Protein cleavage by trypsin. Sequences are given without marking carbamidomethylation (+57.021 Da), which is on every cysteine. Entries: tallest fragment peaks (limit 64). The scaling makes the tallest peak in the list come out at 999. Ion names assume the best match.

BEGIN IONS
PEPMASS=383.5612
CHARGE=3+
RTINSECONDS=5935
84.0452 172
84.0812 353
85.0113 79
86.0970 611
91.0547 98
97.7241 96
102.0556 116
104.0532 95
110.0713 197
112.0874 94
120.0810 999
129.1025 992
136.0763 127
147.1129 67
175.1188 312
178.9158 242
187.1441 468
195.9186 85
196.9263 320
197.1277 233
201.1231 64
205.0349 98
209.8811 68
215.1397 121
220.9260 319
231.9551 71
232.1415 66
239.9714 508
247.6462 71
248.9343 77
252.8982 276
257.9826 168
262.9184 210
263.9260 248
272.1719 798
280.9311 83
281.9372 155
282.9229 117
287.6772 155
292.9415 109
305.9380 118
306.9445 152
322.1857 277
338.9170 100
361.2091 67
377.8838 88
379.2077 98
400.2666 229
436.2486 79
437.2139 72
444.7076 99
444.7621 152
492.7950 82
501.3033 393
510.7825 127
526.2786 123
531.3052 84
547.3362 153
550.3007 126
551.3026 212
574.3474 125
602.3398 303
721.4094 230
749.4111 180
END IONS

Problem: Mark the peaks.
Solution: imm. F 120.0810, y2 272.1719, imm. L/I 86.0970, y9++ 501.3033, imm. K-NH3 84.0812, y1 175.1188, b6 602.3398, y3 400.2666, b7 749.4111, y4 547.3362, y8++ 444.7621, a6 574.3474, imm. R-NH3 112.0874, parent-NH3+++ 377.8838, b5 531.3052, y9-NH3++ 492.7950, y8-NH3++ 436.2486

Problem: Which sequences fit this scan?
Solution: FIRGGAFKPR, almost certain